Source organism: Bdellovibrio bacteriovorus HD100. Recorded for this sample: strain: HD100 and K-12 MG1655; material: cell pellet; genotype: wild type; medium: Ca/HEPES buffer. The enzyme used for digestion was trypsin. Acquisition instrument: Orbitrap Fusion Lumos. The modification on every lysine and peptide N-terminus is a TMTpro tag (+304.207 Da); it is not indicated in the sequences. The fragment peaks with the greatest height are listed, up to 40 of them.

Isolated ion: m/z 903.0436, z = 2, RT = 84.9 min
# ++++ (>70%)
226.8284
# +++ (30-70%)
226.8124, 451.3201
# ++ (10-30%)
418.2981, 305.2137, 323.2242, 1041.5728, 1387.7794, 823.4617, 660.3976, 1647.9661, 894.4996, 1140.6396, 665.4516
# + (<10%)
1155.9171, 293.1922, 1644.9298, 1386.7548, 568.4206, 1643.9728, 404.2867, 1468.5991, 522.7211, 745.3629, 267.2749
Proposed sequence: GQGIYAFVTLK - confident, 99%
PTMs: only the fixed ones | Theoretical neutral mass: 1804.0744 Da | Precursor error: -1.0 ppm | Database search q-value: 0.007 | Protein match: Acetyl-coenzyme A synthetase (acsA, Q6MNF1) | Position in protein: 553-563 | Taxon: Bdellovibrio bacteriovorus | Residues whose order the peaks leave open: G1-I4, T9-L10
Peak identities: 305.2137 cleaved tag, 451.3201 y1, 660.3976 b4, 665.4516 y3, 823.4617 b5, 894.4996 b6, 1041.5728 b7, 1140.6396 b8